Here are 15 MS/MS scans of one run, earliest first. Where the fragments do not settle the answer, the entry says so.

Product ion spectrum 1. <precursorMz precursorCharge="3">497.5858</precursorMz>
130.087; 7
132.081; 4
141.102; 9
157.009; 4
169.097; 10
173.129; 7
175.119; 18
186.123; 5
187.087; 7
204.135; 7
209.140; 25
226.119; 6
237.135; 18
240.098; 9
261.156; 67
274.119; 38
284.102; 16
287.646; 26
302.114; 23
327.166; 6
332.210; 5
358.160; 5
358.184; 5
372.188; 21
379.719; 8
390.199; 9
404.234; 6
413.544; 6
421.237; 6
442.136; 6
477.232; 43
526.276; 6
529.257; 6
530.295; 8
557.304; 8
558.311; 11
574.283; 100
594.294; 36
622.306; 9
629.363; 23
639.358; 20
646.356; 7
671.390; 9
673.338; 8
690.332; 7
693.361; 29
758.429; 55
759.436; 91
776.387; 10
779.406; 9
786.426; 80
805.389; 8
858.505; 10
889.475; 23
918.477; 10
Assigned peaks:
574.283  y5
786.426  b7
261.156  y2
758.429  a7
477.232  y4
287.646  y5^2+
372.188  y3-H2O
639.358  b6
390.199  y3
173.129  a2
204.135  y1
187.087  y3-NH3^2+
358.184  int. SNR
186.123  y1-H2O
Proposed peptides:
1. ISNRPAFMPSEGK[Carbamidomethyl] 0.65
2. ISNRPAFMPSE[Carbamidomethyl]GK 0.10
The peaks do not settle the modification site.

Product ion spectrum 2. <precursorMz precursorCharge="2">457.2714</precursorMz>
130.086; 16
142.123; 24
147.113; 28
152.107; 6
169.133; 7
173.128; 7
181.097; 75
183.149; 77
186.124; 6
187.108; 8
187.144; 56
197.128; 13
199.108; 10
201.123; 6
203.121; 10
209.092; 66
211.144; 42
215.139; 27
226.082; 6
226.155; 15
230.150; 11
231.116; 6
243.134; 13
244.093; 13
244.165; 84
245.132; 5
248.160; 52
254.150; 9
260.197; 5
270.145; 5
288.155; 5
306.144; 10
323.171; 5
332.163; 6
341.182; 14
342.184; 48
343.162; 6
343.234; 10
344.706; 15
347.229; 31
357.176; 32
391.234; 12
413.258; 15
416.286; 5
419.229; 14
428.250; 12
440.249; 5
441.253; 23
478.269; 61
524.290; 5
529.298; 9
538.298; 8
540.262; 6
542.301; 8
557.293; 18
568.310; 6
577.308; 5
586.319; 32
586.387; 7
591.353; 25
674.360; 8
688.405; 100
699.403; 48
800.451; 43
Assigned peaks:
244.165  y2
147.113  y1
557.293  b4
130.086  y1-NH3
226.155  y2-H2O
428.250  b3
529.298  a4
186.124  b1
540.262  b4-NH3
270.145  b4-H2O^2+
Proposed peptides:
1. [Carbamidomethyl]-KLEEIPK 0.20
2. K[Carbamidomethyl]LEEIPK 0.15
The peaks do not settle the modification site.

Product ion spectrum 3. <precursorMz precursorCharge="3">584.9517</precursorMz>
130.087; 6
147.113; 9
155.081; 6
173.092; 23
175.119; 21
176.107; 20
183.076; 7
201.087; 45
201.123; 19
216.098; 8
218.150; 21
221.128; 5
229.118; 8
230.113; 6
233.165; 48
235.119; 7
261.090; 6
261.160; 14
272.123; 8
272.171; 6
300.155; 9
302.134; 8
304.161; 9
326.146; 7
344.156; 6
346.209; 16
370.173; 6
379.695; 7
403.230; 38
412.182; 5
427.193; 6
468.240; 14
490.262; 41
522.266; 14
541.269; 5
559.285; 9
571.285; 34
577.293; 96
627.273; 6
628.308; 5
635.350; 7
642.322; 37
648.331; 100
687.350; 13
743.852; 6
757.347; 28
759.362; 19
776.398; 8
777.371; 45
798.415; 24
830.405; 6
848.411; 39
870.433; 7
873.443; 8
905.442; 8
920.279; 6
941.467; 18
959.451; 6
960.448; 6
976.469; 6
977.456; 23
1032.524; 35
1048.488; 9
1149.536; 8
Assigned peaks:
648.331  y8
577.293  y7
233.165  a2
201.087  int. AE
777.371  y9
490.262  y6
848.411  y10
403.230  y5
977.456  y11
173.092  int. TA
218.150  y2
201.123  y2-NH3
759.362  b8-NH3
346.209  y4
261.160  b2
687.350  b7-H2O
559.285  y7-H2O
147.113  y1
1048.488  y12
272.123  int. AEA
905.442  b9
776.398  b8
1149.536  y13
216.098  int. SGA
302.134  int. TAE
183.076  int. AE-H2O
976.469  b10
230.113  int. QT
344.156  int. SGAQ
155.081  int. TA-H2O
960.448  b10-NH3 isotope
959.451  b10-NH3
830.405  y10-H2O
130.087  y1-NH3
Proposed peptides:
1. LFSGAQTAEAEASSGGAAK 0.99
Calculated mass: 1751.8326 Da
Intensity explained: 66%
Stretches of unproven order: L1-F2, S3-Q6, G16-A17

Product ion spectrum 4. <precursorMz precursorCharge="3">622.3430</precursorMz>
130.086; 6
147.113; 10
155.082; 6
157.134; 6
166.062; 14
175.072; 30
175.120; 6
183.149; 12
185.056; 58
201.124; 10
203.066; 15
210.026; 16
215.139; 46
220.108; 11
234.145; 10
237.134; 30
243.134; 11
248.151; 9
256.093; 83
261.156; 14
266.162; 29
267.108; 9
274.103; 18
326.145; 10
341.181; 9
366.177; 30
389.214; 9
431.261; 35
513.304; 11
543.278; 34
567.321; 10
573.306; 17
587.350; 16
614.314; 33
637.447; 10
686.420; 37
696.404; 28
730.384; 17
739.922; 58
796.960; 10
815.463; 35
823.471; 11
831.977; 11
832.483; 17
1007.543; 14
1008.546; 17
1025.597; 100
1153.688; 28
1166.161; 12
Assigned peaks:
1025.597  y10
256.093  b3-H2O
185.056  b2-H2O
739.922  y14^2+
215.139  int. IE-CO
686.420  y7
815.463  y8
431.261  y5
175.072  a2
266.162  int. HK
1153.688  y11
696.404  y13^2+
274.103  b3
832.483  y16^2+ isotope
587.350  y6
203.066  b2
261.156  y3
823.471  y16-NH3^2+
831.977  y16^2+
243.134  int. IE
513.304  y10^2+
147.113  y1
201.124  int. LS
326.145  int. STH
130.086  y1-NH3
Proposed peptides:
1. DSALSTHKPIEVK[Formyl]GLGGK 0.90
Calculated mass: 1864.0054 Da
Intensity explained: 67%
Stretches of unproven order: D1-S2, T6-H7, P9-I10, G14-L15

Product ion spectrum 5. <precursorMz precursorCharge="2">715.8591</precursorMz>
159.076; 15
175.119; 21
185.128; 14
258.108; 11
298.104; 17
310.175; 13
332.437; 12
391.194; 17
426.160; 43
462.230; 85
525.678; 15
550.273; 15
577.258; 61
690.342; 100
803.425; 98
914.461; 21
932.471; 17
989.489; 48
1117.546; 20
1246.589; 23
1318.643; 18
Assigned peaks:
690.342  y6
803.425  y7
462.230  y4
577.258  y5
989.489  y8
1246.589  y10
175.119  y1
1117.546  y9
391.194  y3
159.076  int. AS
550.273  y9-H2O^2+
185.128  b2
258.108  int. EQ
Proposed peptides:
1. IAEQE[Carbamidomethyl]LLDASER 0.70

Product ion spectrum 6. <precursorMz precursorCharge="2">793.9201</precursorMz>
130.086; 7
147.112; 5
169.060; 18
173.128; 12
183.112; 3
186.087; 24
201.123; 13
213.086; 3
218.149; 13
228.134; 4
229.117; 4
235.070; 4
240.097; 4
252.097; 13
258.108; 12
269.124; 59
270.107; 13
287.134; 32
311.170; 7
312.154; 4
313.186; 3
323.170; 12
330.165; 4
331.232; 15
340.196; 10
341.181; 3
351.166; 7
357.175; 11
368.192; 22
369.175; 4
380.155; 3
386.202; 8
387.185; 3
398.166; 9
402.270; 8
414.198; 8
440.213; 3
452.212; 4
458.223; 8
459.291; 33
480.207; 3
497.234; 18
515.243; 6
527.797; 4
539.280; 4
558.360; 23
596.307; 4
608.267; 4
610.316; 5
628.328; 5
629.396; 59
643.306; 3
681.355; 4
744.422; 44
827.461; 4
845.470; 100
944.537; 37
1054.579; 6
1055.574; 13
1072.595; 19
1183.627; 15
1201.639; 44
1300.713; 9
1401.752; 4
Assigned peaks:
845.470  y9
269.124  b3-H2O
629.396  y7
1201.639  y12
744.422  y8
944.537  y10
459.291  y5
287.134  b3
186.087  b2
558.360  y6
368.192  b4-H2O
1072.595  y11
169.060  b2-NH3
497.234  b5-H2O
331.232  y3
1183.627  y12-H2O
201.123  y2-NH3
1055.574  y11-NH3
270.107  b3-NH3
218.149  y2
258.108  int. EQ
357.175  int. VEQ
1300.713  y13
458.223  int. QTVE
386.202  b4
402.270  y4
130.086  y1-NH3
515.243  b5
1054.579  y11-H2O
147.112  y1
527.797  y11-H2O^2+
369.175  b4-NH3
1401.752  y14
312.154  int. TVE-H2O
229.117  int. VE
330.165  int. TVE
228.134  int. QV
827.461  y9-H2O
240.097  int. EQ-H2O
313.186  int. GALA
387.185  int. VTN[Deamidated]A
643.306  b6
Proposed peptides:
1. GQTVEQVTN[Deamidated]AVGALAK 0.99
Calculated mass: 1585.8312 Da
Intensity explained: 85%
Stretches of unproven order: G1-Q2

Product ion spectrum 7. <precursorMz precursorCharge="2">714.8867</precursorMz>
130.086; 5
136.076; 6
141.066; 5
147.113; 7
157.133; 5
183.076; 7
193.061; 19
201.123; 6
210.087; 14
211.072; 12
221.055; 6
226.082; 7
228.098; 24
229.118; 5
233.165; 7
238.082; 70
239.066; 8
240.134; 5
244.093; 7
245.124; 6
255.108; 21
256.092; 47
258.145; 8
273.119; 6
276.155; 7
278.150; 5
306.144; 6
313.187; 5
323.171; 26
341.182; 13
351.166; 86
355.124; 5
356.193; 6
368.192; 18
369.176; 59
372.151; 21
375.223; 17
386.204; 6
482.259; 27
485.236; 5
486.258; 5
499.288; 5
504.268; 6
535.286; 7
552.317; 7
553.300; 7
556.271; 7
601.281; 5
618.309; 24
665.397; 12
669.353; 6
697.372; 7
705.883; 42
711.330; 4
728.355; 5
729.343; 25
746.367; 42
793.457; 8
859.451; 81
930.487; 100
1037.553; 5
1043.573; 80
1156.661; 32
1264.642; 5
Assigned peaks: no assignments
Proposed peptides: unknown

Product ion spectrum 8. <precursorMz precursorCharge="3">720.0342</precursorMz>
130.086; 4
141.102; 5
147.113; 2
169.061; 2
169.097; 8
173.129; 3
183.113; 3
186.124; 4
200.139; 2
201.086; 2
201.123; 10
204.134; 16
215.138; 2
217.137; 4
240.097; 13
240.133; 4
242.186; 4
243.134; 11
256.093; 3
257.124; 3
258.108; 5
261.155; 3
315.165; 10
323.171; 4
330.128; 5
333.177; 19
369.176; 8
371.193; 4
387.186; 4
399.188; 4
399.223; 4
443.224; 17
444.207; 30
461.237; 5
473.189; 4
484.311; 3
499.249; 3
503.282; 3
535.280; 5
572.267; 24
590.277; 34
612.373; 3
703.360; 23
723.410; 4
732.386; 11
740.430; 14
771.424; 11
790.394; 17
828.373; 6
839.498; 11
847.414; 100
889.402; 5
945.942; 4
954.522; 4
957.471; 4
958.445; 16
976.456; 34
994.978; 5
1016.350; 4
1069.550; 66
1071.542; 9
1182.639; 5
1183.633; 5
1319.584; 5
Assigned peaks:
847.414  y7
1069.550  b9
590.277  y4
976.456  y8
444.207  y3-NH3
572.267  y4-H2O
703.360  y5
333.177  y2
790.394  y6
443.224  y3-H2O
958.445  y8-H2O
740.430  b6
240.097  int. EQ-H2O
243.134  int. LE
839.498  b7
315.165  y2-H2O
201.123  int. SL
535.280  b9^2+
1183.633  b10 isotope
461.237  y3
330.128  int. VDD
258.108  int. EQ
1319.584  y11
1182.639  b10
242.186  b2
954.522  b8
387.186  y6-NH3^2+
723.410  b6-NH3
473.189  int. DDLE
371.193  int. LEQ
130.086  y1-NH3
499.249  int. LEQQ
612.373  b5
257.124  int. QQ
484.311  b4
183.113  int. SL-H2O
173.129  int. SL-CO
215.138  int. LE-CO
147.113  y1
Proposed peptides:
1. IKLEQQVDDLEGSLEQE[Carbamidomethyl]K 0.55
2. IKLEQQVDDLEGSLEQEK[Carbamidomethyl] 0.15
The peaks do not settle the modification site.

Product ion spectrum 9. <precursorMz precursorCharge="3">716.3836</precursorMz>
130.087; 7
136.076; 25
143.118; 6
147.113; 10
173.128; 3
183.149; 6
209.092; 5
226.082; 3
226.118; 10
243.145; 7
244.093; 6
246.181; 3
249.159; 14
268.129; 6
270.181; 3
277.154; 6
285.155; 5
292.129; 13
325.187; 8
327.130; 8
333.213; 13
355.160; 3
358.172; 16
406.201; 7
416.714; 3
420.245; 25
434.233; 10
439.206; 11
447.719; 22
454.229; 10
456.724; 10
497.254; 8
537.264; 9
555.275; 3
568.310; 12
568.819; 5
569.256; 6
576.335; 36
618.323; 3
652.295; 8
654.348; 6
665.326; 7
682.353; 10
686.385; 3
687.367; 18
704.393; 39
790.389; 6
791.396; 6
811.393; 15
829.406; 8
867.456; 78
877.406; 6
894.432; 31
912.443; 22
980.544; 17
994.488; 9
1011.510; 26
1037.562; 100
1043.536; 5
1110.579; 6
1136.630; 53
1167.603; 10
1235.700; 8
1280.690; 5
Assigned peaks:
1037.562  y9
867.456  y7
1136.630  y10
704.393  y6
576.335  y5
894.432  b8-H2O
1011.510  b9
136.076  imm(Y)
420.245  y4
912.443  b8
447.719  b8-H2O^2+
687.367  y6-NH3
980.544  y8
358.172  b3
811.393  b7
249.159  int. LY-CO
333.213  y3
292.129  int. YQ
568.310  b5
434.233  y7^2+
1167.603  b11
226.118  b2-NH3
454.229  int. PLNE
456.724  b8^2+
147.113  y1
682.353  b6
994.488  b9-NH3
497.254  b9-H2O^2+
1235.700  y11
325.187  int. PLN
243.145  b2
665.326  b6-NH3
406.201  b7^2+
130.087  y1-NH3
1110.579  b10
277.154  int. LY
654.348  int. PLNETV
244.093  int. NE
285.155  int. QK[Formyl]
568.819  y10^2+
1280.690  b12
246.181  y2
555.275  int. PLNET
226.082  int. NE-H2O
686.385  y6-H2O
270.181  int. VGL
Proposed peptides:
1. NKDPLNETVVGLYQK[Formyl]SSVK 0.90
Calculated mass: 2146.1270 Da
Intensity explained: 88%
Stretches of unproven order: N1-K2, P4-L5

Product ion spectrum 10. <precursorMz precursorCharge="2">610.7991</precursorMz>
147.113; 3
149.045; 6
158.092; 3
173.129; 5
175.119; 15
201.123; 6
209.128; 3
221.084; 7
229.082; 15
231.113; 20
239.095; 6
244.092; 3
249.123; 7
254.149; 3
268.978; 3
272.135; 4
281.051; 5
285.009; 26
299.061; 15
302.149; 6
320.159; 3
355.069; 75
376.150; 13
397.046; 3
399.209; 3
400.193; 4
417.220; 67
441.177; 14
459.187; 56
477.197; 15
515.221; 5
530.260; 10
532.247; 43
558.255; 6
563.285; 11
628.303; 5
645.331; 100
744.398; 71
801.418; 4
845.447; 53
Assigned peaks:
645.331  y5
744.398  y6
417.220  y3
459.187  b4-H2O
845.447  y7
532.247  y4
231.113  int. FT-H2O
477.197  b4
175.119  y1
229.082  b2
376.150  b3
249.123  int. FT
558.255  b5-H2O
302.149  int. AFT-H2O
201.123  int. TV
628.303  y5-NH3
173.129  int. TV-CO
515.221  y4-NH3
272.135  y2-NH3
400.193  y3-NH3
399.209  y3-H2O
320.159  int. AFT
244.092  int. DQ
158.092  y1-NH3
Proposed peptides:
1. [Formyl]-EAFTVIDQNR 0.90
Calculated mass: 1219.5833 Da
Intensity explained: 73%
Stretches of unproven order: E1-A2, Q8-N9

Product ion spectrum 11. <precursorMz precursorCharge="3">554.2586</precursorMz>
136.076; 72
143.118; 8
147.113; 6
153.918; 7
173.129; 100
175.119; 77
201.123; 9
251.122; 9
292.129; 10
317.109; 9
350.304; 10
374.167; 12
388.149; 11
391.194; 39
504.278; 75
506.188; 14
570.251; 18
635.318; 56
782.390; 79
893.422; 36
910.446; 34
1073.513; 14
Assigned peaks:
173.129  a2
782.390  y6
175.119  y1
504.278  y4
136.076  imm(Y)
635.318  y5
391.194  y3
893.422  y7-NH3
910.446  y7
570.251  b6-H2O
1073.513  y8
374.167  y3-NH3
388.149  int. SDNA
292.129  int. YQ
317.109  int. SDN
201.123  b2
Proposed peptides:
1. SISDNAYQFMLTDR 0.99
Calculated mass: 1659.7563 Da
Intensity explained: 92%
Stretches of unproven order: S1-I2, S3-A6, T12-D13

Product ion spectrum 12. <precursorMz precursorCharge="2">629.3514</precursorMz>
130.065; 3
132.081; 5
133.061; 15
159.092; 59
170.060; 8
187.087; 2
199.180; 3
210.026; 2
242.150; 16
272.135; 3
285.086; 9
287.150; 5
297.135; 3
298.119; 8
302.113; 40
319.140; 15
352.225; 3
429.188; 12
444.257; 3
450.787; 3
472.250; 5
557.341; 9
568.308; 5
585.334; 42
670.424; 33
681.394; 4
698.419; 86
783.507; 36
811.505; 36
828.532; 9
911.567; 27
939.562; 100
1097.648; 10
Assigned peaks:
939.562  b8
698.419  b6
159.092  imm(W)
585.334  b5
302.113  y2-NH3
783.507  a7
811.505  b7
670.424  a6
911.567  a8
242.150  int. IQ
133.061  y1
319.140  y2
429.188  y3-H2O
557.341  a5
568.308  b5-NH3
472.250  b4
681.394  b6-NH3
272.135  b2
444.257  a4
Proposed peptides:
1. RDSLLIIQWN 0.99
Calculated mass: 1256.6877 Da
Intensity explained: 88%
Stretches of unproven order: R1-D2, S3-L4

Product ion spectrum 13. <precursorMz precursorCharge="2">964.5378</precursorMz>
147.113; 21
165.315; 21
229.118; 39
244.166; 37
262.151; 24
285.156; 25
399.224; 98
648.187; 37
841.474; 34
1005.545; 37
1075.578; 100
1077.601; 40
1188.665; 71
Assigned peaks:
1075.578  y10
399.224  b4
1188.665  y11
229.118  b2
244.166  y2
841.474  y8
285.156  int. GAK[Formyl]
147.113  y1
Proposed peptides:
1. VELGIDLLAYGAK[Formyl]AELPK 0.35

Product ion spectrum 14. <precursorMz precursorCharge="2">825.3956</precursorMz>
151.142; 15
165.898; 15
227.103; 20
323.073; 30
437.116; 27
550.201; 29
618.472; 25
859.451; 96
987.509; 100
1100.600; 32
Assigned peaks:
987.509  y8
1100.600  y9
550.201  b4
437.116  b3
Proposed peptides:
1. M[Oxidation]EC[Carbamidomethyl]LIADKQNFHK 0.55

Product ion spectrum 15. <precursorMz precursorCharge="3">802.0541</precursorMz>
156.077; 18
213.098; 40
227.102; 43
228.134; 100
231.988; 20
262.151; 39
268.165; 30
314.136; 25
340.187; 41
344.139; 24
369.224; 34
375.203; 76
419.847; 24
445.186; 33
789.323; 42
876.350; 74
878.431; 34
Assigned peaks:
228.134  b2
375.203  b3
876.350  y8
227.102  int. PE
789.323  y7
340.187  int. PEL
213.098  y2
445.186  y4
268.165  int. PAV
314.136  int. SPE
344.139  y3
156.077  y1
Proposed peptides:
1. LNFLSPELPAVAEFSTNETMGH 0.90
Calculated mass: 2403.1417 Da
Intensity explained: 78%
Stretches of unproven order: L1-N2, L4-F14, T16-E18

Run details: Derived from Mus musculus. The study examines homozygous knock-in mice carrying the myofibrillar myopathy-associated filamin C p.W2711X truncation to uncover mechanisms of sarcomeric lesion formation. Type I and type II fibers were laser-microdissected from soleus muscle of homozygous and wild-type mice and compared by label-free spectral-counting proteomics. Laser microdissection of type I and II soleus fiber sarcoplasm; formic acid lysis, reduction/alkylation, tryptic digestion; ~200 ng peptides on UltiMate 3000 nano LC coupled to Q Exactive, label-free DDA; Mascot search, spectral counting. Conditions of this sample: material: soleus muscle fiber sarcoplasm, laser-microdissected; extract: tryptic digest. Digestion: trypsin. The instrument in this experiment was Q Exactive.